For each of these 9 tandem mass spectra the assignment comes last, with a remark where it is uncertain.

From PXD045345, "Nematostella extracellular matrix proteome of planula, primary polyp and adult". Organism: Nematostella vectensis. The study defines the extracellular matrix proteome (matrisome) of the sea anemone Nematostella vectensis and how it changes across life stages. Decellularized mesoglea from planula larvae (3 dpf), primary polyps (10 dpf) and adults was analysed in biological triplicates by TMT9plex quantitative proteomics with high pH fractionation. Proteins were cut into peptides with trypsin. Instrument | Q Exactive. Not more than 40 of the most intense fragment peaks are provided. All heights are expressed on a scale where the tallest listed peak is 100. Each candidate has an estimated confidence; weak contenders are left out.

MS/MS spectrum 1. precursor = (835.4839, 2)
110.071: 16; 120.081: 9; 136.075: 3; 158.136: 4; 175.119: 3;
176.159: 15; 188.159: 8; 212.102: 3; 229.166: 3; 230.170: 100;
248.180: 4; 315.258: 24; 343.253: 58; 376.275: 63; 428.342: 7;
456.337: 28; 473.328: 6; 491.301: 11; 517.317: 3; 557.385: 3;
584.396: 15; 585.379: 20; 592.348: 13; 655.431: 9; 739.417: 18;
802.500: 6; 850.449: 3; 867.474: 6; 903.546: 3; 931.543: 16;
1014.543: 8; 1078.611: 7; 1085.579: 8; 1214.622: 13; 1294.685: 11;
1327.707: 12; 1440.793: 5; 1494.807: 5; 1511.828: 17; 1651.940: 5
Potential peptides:
#1 [TMT6plex]-LIQ[Deamidated]AFQFTDK[TMT6plex] - high, 95%
Elemental formula: C73[13C]8H126N14[15N]2O21
Calculated mass: 1668.9493 Da
Backbone bonds with an ion: 9 of 9
Ion assignments: 120.081: imm F, 230.170: intact tag, 315.258: a1, 343.253: b1, 376.275: y1, 428.342: a2, 456.337: b2, 491.301: y2, 557.385: a3, 585.379: b3, 592.348: y3, 739.417: y4, 850.449: y5-NH3, 867.474: y5, 903.546: a6, 931.543: b6, 1014.543: y6, 1078.611: b7, 1085.579: y7, 1214.622: y8, 1294.685: b9, 1327.707: y9

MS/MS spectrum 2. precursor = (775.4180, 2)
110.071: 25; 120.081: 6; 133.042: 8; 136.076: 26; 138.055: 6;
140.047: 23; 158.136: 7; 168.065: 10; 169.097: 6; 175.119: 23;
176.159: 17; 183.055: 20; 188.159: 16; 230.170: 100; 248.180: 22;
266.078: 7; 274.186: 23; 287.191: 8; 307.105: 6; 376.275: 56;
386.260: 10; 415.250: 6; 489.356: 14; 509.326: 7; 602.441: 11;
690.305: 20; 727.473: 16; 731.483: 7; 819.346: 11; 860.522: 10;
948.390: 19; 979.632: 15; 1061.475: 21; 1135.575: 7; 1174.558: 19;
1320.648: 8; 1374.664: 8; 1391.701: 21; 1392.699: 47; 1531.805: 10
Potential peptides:
#1 [TMT6plex]-GQC[Carbamidomethyl]DQ[Deamidated]ELIK[TMT6plex] - very high, 99%
Elemental formula: C60[13C]8H114N14[15N]2O22S
Calculated mass: 1548.8223 Da
Backbone bonds with an ion: 7 of 8
Ion assignments: 133.042: imm C(cam), 230.170: intact tag, 287.191: b1, 376.275: y1, 415.250: b2, 489.356: y2, 602.441: y3, 690.305: b4, 731.483: y4, 819.346: b5, 860.522: y5, 948.390: b6, 1061.475: b7, 1135.575: y7, 1174.558: b8

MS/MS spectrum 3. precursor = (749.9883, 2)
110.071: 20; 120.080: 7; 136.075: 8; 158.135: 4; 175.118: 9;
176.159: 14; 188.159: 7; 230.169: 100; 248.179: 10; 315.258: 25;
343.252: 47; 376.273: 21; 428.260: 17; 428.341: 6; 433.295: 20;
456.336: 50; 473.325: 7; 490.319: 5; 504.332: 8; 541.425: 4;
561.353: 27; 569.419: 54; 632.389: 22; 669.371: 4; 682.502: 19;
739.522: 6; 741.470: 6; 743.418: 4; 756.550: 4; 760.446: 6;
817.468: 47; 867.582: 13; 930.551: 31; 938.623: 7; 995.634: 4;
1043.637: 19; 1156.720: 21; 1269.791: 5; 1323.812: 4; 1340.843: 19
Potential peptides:
#1 [TMT6plex]-ILLLGQAGAGK[TMT6plex] - moderate, 75%
Ion assignments: 230.169: intact tag, 315.258: a1, 343.252: b1, 376.273: y1, 428.341: a2, 433.295: y2, 456.336: b2, 504.332: y3, 541.425: a3, 561.353: y4, 569.419: b3, 632.389: y5, 682.502: b4, 739.522: b5, 741.470: precursor-NH3²⁺, 743.418: y6-NH3, 760.446: y6, 817.468: y7, 867.582: b6, 930.551: y8, 938.623: b7, 995.634: b8, 1043.637: y9, 1156.720: y10

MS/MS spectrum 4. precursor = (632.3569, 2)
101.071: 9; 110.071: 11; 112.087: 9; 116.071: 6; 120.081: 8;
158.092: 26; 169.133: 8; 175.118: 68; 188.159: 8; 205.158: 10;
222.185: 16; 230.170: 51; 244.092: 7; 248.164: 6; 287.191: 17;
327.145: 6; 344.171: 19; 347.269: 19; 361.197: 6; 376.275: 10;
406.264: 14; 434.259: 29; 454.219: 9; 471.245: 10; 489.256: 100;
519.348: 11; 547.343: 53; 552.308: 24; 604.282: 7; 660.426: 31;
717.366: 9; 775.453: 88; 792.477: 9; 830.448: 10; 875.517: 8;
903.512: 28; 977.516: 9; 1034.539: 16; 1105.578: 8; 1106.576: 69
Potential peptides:
#1 [TMT6plex]-GFLIDQWR - very high, 99%
Elemental formula: C57[13C]4H91N14[15N]O14
Calculated mass: 1262.6974 Da
Backbone bonds with an ion: 7 of 7
Specificity: one end was not made by the enzyme
Ion assignments: 101.071: imm Q, 112.087: imm R-NH3, 120.081: imm F, 158.092: y1-NH3, 175.118: y1, 230.170: intact tag, 244.092: internal-DQ, 287.191: b1, 344.171: y2-NH3, 361.197: y2, 406.264: a2, 434.259: b2, 471.245: y3-H2O, 489.256: y3, 519.348: a3, 547.343: b3, 604.282: y4, 660.426: b4, 717.366: y5, 775.453: b5, 830.448: y6, 875.517: a6, 903.512: b6, 977.516: y7

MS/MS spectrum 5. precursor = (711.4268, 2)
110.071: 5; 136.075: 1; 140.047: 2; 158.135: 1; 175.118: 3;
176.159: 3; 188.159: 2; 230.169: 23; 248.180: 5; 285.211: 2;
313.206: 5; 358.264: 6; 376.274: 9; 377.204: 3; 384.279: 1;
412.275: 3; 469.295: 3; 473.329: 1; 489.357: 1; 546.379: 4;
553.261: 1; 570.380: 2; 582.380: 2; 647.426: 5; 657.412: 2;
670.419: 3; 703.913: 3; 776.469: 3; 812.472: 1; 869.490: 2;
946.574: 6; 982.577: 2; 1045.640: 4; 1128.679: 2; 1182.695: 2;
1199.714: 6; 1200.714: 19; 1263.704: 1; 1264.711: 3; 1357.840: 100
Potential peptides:
#1 [TMT6plex]-M[Oxidation]VGLETGLK[TMT6plex] - high, 90%
Elemental formula: C57[13C]8H114N12[15N]2O18S
Calculated mass: 1420.8365 Da
Backbone bonds with an ion: 7 of 8
Specificity: one end was not made by the enzyme
Ion assignments: 230.169: intact tag, 358.264: y1-H2O, 376.274: y1, 377.204: b1, 412.275: b2-CH4SO, 469.295: b3-CH4SO, 489.357: y2, 546.379: y3, 582.380: b4-CH4SO, 647.426: y4, 776.469: y5, 812.472: b6-CH4SO, 869.490: b7-CH4SO, 946.574: y7, 982.577: b8-CH4SO, 1045.640: y8

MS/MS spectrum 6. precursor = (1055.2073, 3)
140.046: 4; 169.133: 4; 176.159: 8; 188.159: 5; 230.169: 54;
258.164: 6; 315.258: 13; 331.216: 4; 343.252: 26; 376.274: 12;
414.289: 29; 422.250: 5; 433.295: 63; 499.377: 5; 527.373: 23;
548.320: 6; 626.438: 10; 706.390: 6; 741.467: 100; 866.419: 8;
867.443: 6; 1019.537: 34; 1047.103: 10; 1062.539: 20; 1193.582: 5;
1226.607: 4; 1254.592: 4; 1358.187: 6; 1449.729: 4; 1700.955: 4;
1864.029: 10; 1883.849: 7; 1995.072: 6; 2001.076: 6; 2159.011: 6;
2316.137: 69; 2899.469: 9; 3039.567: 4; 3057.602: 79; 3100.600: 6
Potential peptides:
#1 [TMT6plex]-LAIVDPC[Carbamidomethyl]VRP[Oxidation]C[Carbamidomethyl]PAIYMPVC[Carbamidomethyl]GTDGK[TMT6plex] - very low, 30%
#2 [TMT6plex]-LAIVDP[Oxidation]C[Carbamidomethyl]VRPC[Carbamidomethyl]PAIYMPVC[Carbamidomethyl]GTDGK[TMT6plex] - very low, 30%
#3 [TMT6plex]-LAIVDPC[Carbamidomethyl]VRPC[Carbamidomethyl]P[Oxidation]AIYMPVC[Carbamidomethyl]GTDGK[TMT6plex] - very low, 30%
#4 [TMT6plex]-LAIVDPC[Carbamidomethyl]VRPC[Carbamidomethyl]PAIYM[Oxidation]PVC[Carbamidomethyl]GTDGK[TMT6plex] - very low, 5%
Ion assignments (top candidate): 230.169: intact tag, 315.258: a1, 343.252: b1, 376.274: y1, 414.289: b2, 433.295: y2, 499.377: a3, 527.373: b3, 548.320: y3, 626.438: b4, 706.390: y5, 741.467: b5, 866.419: y6, 1062.539: y8, 1193.582: y9

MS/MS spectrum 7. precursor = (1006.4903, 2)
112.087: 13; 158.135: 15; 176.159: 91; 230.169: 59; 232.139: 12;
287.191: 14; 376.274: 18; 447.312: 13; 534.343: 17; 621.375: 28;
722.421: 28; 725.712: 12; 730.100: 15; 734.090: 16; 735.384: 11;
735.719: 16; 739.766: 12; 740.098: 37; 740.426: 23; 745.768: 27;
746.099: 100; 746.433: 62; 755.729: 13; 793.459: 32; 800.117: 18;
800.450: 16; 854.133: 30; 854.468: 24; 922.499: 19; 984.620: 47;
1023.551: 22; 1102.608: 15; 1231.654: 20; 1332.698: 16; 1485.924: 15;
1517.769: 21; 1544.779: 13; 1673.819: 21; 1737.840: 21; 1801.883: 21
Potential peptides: none found

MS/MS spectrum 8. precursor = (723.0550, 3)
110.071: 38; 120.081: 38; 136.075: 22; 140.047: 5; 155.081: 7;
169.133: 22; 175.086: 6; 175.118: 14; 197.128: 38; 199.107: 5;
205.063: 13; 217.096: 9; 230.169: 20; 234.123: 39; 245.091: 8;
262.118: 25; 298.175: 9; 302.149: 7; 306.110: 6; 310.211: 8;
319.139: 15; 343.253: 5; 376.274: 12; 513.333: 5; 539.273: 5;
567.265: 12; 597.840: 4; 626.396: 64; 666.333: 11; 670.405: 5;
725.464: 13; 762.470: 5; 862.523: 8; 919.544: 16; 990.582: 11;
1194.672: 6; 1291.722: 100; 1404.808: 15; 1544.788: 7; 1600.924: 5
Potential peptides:
#1 NFGM[Oxidation]TPVLPGFAGHVPAGLLR - moderate, 80%
#2 NFGMTP[Oxidation]VLPGFAGHVPAGLLR - very low, 15%
Ion assignments (top candidate): 110.071: imm H, 120.081: imm F, 155.081: internal-PG, 169.133: internal-PV-CO, 175.118: y1, 197.128: internal-PV, 199.107: internal-TP, 205.063: internal-GM[Oxidation], 234.123: a2, 245.091: b2-NH3, 262.118: b2, 298.175: internal-TPV, 302.149: internal-PGF, 306.110: internal-GM[Oxidation]T, 310.211: internal-PVL, 319.139: b3, 567.265: internal-PGFAGH, 597.840: y12²⁺, 626.396: y6, 725.464: y7, 862.523: y8, 919.544: y9, 990.582: y10, 1194.672: y12, 1291.722: y13, 1404.808: y14, 1600.924: y16

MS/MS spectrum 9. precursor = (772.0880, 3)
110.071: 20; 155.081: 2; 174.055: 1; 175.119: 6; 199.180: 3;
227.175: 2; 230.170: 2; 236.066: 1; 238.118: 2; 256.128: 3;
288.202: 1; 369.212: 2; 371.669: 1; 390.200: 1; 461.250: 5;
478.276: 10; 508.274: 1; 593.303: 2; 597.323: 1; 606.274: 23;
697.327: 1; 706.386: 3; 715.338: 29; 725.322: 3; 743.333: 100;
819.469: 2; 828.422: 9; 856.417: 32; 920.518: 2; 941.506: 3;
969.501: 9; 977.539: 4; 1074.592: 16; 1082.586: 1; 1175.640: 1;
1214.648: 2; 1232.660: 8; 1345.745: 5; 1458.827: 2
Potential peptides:
#1 [TMT6plex]-C[Carbamidomethyl]TDHIIIGTPGTLLDW[Trp->Kynurenin]IR - high, 90%
Elemental formula: C100[13C]4H169N26[15N]O30S
Calculated mass: 2313.2354 Da
Backbone bonds with an ion: 16 of 17
Ion assignments: 110.071: imm H, 155.081: internal-PG, 175.119: y1, 199.180: internal-II-CO, 227.175: internal-II, 230.170: intact tag, 238.118: internal-GTP-H2O, 256.128: internal-GTP, 288.202: y2, 369.212: internal-IGTP, 390.200: b1, 461.250: y3-NH3, 478.276: y3, 593.303: y4, 597.323: internal-PGTLLD, 606.274: b3, 706.386: y5, 715.338: a4, 725.322: b4-H2O, 743.333: b4, 819.469: y6, 828.422: a5, 856.417: b5, 920.518: y7, 941.506: a6, 969.501: b6, 977.539: y8, 1074.592: y9, 1082.586: b7, 1175.640: y10, 1214.648: y11-H2O, 1232.660: y11, 1345.745: y12, 1458.827: y13